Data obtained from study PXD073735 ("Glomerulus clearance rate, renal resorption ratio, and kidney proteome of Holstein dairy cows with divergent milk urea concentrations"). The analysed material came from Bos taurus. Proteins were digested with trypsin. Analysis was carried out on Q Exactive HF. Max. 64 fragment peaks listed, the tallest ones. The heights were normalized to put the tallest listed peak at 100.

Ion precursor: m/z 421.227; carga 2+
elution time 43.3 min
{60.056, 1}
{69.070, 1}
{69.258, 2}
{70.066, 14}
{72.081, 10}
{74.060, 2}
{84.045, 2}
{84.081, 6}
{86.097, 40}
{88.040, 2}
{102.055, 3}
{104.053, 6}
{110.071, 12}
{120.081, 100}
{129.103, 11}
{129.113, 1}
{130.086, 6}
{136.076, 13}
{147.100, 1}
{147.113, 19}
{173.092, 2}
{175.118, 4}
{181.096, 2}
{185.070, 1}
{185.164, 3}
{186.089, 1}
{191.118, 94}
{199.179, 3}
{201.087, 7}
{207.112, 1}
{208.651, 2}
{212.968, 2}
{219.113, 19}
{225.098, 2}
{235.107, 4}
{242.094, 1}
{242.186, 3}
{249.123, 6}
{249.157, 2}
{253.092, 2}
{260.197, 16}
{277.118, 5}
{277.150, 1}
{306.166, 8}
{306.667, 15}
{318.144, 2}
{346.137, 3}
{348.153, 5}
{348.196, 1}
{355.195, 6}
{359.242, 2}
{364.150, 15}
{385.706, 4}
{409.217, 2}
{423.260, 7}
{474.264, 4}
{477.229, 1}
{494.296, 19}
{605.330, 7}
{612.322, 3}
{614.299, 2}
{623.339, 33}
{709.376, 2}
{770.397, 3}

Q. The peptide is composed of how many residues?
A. 7 amino acid residues.

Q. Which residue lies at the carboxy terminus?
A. It is lysine (K).

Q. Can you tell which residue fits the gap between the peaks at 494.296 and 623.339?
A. The observed gap, 129.043, agrees with the residue mass of glutamate (E), 129.043.

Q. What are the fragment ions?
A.
y1: 147.11
y2: 260.20
y3: 423.26
y4: 494.30
y5: 623.34
y6^2: 385.71
b2: 219.11
b3: 348.15
y1-H2O: 129.10
y1-NH3: 130.09
y2-H2O: 242.19
y5-H2O: 605.33
a2: 191.12
int. EA-CO: 173.09
int. EA: 201.09
int. AY-CO: 207.11
int. AY: 235.11
int. FE-CO: 249.12
int. FE: 277.12
int. EAY-H2O: 346.14
int. EAY: 364.15
immonium E-H2O: 84.05
immonium K-NH3: 84.08
immonium L/I: 86.10
immonium E: 102.06
immonium F: 120.08
immonium Y: 136.08

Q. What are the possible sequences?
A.
#1 AFEAYLK - 99%

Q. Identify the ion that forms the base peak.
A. Ion immonium F is the peak at m/z 120.081: the immonium ion of phenylalanine.

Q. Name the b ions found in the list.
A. b2 and b3.

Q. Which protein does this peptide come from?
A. Formimidoyltransferase-cyclodeaminase (FTCD, A0A3Q1MBB6), residues 499 to 505.

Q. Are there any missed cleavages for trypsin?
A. Missed cleavages: none.